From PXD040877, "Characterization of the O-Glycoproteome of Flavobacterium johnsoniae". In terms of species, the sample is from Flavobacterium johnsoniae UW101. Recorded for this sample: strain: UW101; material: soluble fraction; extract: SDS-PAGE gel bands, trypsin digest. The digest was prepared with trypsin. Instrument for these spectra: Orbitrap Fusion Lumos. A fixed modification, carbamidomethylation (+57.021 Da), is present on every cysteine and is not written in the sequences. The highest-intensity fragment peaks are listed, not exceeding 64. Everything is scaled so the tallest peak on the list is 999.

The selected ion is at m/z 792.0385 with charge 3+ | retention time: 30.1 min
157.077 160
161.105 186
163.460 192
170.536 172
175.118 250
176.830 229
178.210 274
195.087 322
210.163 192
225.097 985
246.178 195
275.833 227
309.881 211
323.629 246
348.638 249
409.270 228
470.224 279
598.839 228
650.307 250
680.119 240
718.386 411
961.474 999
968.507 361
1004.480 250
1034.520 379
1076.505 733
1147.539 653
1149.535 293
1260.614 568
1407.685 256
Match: SHANKEHYFLADGGEMGELIR [90%]
Mods: none
Precursor error: -9.9 ppm
Explained intensity: 48%
Backbone bonds with an ion: 8 of 20
Observed mass: 2373.094 Da
Peak assignments: 175.118 (y1), 718.386 (y6), 961.474 (y9), 1076.505 (y10), 1147.539 (y11), 1260.614 (y12), 1407.685 (y13), 225.097 (b2)